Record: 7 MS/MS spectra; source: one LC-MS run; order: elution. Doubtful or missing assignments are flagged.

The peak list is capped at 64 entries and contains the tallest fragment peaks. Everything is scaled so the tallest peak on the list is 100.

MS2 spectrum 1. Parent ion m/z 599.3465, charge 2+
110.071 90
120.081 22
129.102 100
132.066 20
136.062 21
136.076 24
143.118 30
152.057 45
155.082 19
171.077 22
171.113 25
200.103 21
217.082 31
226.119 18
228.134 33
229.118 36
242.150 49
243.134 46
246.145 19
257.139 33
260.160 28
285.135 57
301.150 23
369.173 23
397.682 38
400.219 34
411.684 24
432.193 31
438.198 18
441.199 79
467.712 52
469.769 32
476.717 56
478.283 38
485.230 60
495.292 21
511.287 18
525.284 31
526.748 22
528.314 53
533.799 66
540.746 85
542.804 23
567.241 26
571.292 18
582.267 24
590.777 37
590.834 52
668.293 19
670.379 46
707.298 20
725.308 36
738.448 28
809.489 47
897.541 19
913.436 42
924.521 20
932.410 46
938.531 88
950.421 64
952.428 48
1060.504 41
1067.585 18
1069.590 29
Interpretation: KGDVKPLAEQI
Probability correct: 99%
Peak assignments: y2 at 260.16, y6 at 670.38, y8 at 897.54, y10 at 1069.59, b3 at 301.15, b4 at 400.22, b5 at 528.31, b7 at 738.45, b8 at 809.49, b9 at 938.53, b9++ at 469.77, b10++ at 533.80, y2-H2O at 242.15, y2-NH3 at 243.13, b5-NH3 at 511.29, b10-NH3++ at 525.28, parent-NH3++ at 590.83

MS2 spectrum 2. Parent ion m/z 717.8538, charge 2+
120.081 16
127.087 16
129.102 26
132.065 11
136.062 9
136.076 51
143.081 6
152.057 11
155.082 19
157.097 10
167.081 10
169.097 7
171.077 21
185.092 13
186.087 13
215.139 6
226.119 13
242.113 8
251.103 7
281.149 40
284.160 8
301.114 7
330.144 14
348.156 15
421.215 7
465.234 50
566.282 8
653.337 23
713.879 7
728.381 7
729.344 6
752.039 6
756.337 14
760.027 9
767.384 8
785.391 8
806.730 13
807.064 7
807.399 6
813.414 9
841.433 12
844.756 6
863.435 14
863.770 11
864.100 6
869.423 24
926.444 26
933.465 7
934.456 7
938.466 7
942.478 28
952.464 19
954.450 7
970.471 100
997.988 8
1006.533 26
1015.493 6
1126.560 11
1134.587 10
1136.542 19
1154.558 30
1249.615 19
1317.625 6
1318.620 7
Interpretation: ANDQGNRITPSYV
Probability correct: 99%
Peak assignments: y2 at 281.15, y4 at 465.23, y5 at 566.28, y9 at 1006.53, y10 at 1134.59, y11 at 1249.62, b2 at 186.09, b3 at 301.11, b7 at 756.34, b8 at 869.42, b9 at 970.47, b11 at 1154.56, b12 at 1317.63, b9-H2O at 952.46, b11-H2O at 1136.54, a8 at 841.43, a9 at 942.48, a11 at 1126.56, int PS-CO at 157.10, int PS-H2O at 167.08, int PS at 185.09, int IT at 215.14, int SY at 251.10, int PSY-H2O at 330.14, int PSY at 348.16, Y immonium at 136.08, b12 isotope at 1318.62

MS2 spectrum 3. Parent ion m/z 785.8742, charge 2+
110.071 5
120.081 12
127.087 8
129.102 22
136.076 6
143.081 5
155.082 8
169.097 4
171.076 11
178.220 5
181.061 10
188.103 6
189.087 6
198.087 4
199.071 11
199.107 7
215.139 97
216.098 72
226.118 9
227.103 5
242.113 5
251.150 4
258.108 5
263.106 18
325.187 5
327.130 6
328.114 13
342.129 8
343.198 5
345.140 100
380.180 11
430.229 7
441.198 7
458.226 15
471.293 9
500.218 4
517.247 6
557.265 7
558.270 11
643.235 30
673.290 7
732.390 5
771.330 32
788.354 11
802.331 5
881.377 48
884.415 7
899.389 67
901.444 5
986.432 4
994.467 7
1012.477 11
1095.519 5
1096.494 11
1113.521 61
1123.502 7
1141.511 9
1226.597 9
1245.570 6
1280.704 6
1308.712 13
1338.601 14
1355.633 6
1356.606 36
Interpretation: SQELPEDWDKQPV
Probability correct: 99%
Peak assignments: y2 at 215.14, y3 at 343.20, y4 at 471.29, y9 at 1113.52, y9++ at 557.27, y10 at 1226.60, b2 at 216.10, b3 at 345.14, b4 at 458.23, b11 at 1356.61, y3-H2O at 325.19, y9-H2O at 1095.52, y9-NH3 at 1096.49, b2-H2O at 198.09, b2-NH3 at 199.07, b3-H2O at 327.13, b3-NH3 at 328.11, b4-NH3 at 441.20, b11-H2O at 1338.60, a2 at 188.10, a4 at 430.23, int PE-CO at 199.11, int QP at 226.12, int PE at 227.10, int QE at 258.11, int PED at 342.13, int WDKQ at 558.27, int PEDWD at 643.24, int PEDWDK at 771.33

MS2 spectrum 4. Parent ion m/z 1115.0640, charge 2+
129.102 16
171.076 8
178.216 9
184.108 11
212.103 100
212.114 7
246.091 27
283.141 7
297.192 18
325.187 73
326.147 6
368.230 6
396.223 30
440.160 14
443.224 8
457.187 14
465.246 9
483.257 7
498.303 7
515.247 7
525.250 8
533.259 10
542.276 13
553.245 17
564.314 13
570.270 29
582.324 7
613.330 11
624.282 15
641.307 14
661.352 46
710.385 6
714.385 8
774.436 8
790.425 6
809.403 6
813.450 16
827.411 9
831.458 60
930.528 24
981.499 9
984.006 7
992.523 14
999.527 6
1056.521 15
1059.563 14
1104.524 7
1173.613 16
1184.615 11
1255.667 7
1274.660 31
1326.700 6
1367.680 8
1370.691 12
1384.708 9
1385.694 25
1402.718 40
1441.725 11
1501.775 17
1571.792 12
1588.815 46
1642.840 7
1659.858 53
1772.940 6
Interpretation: MNPNIASVQTNEVGLKQADTV
Probability correct: 99%
Peak assignments: y5 at 533.26, y6 at 661.35, y7 at 774.44, y8 at 831.46, y9 at 930.53, y10 at 1059.56, y11 at 1173.61, y12 at 1274.66, y13 at 1402.72, y14 at 1501.78, y15 at 1588.82, y16 at 1659.86, y17 at 1772.94, y19++ at 992.52, b2 at 246.09, b4 at 457.19, b5 at 570.27, b6 at 641.31, b8 at 827.41, b10 at 1056.52, y5-H2O at 515.25, y8-H2O at 813.45, y13-H2O at 1384.71, y13-NH3 at 1385.69, y15-NH3 at 1571.79, y16-NH3 at 1642.84, y19-NH3++ at 984.01, b4-NH3 at 440.16, b5-NH3 at 553.25, b6-NH3 at 624.28, b8-H2O at 809.40, a5 at 542.28, int NP-CO at 184.11, int NP at 212.10, int PNI at 325.19, int NPN at 326.15, int PNIA at 396.22, int VQTN at 443.22, int PNIAS at 483.26, int PNIASV at 582.32

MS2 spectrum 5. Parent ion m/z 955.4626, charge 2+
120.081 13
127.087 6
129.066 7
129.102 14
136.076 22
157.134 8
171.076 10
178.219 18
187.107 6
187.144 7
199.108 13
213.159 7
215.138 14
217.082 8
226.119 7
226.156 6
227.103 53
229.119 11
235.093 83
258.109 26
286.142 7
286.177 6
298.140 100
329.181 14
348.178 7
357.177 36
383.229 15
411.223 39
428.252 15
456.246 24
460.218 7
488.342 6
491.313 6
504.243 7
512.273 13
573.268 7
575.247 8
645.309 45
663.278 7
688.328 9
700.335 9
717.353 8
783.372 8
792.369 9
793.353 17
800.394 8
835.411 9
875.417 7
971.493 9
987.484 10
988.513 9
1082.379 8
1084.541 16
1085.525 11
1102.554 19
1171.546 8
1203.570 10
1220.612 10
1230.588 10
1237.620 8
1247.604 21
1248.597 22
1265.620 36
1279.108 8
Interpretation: AGEVVFNTGLGGYPEAITD
Probability correct: 99%
Peak assignments: y2 at 235.09, y3 at 348.18, y6 at 645.31, b2 at 129.07, b3 at 258.11, b4 at 357.18, b5 at 456.25, b7 at 717.35, b10 at 988.51, b12 at 1102.55, b13 at 1265.62, y2-H2O at 217.08, b7-NH3 at 700.34, b8-H2O at 800.39, b10-NH3 at 971.49, b12-H2O at 1084.54, b12-NH3 at 1085.53, b13-H2O at 1247.60, b13-NH3 at 1248.60, a4 at 329.18, a5 at 428.25, a13 at 1237.62, int IT-CO at 187.14, int PE-CO at 199.11, int IT at 215.14, int PE at 227.10, int EV at 229.12, int GEV at 286.14, int AIT at 286.18, int PEA at 298.14, int PEAI at 411.22, int PEAIT at 512.27, F immonium at 120.08, Y immonium at 136.08

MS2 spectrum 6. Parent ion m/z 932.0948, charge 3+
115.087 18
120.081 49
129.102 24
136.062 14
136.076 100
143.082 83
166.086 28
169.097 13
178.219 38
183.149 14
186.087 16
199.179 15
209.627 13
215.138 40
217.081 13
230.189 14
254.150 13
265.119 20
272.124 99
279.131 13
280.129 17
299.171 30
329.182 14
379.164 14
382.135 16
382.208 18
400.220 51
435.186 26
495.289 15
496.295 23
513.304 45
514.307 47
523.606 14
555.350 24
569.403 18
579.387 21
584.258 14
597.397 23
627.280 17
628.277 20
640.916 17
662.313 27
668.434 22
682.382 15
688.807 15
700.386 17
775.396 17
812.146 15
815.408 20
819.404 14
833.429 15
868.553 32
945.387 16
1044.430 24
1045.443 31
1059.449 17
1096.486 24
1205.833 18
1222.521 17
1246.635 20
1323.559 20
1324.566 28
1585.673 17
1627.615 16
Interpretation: AAEYPSVTNYLYVTYNGQEHDVNF
Probability correct: 90%
Peak assignments: y1 at 166.09, y2 at 280.13, y9 at 1059.45, y10 at 1222.52, y11 at 1323.56, b2 at 143.08, b3 at 272.12, b4 at 435.19, b10 at 1096.49, a2 at 115.09, int EHD at 382.14, int PSVTNY at 662.31, F immonium at 120.08, Y immonium at 136.08, y11 isotope at 1324.57

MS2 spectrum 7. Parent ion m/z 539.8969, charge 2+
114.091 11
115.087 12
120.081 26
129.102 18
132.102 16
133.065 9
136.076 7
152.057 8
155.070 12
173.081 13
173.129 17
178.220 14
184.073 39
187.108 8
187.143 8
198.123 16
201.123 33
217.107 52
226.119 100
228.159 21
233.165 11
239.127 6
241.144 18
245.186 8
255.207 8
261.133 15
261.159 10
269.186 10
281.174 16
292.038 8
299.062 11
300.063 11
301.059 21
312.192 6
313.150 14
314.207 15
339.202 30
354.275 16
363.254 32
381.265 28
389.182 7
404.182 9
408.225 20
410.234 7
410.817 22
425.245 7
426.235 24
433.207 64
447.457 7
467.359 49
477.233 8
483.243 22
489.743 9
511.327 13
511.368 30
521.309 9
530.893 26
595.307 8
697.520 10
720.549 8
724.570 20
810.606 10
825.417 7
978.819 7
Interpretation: (ac)-LLLLLLLLL
Probability correct: 35%
Other candidates: (ac)-LLILLLLLI, probability 35%; another sequence or form, probability 30%
I/L variants: identical fragment masses.
Peak assignments, assuming the first: y1 at 132.10, y2 at 245.19, y6 at 697.52, y7 at 810.61, b2 at 269.19, y1-H2O at 114.09, a3 at 354.28, parent-H2O++ at 530.89

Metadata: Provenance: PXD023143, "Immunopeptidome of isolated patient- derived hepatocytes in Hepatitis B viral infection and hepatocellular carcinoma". The sample was prepared from Homo sapiens. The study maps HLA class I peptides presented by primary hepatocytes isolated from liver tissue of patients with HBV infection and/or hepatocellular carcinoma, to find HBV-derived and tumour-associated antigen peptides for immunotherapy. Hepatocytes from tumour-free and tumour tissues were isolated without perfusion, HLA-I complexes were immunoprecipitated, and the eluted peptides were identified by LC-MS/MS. Conditions of this sample: extract: HLA-I bound peptides (immunoprecipitation). The experiment did not involve protease digestion of the sample. Precursors were fragmented using HCD; instrument: Orbitrap Fusion Lumos.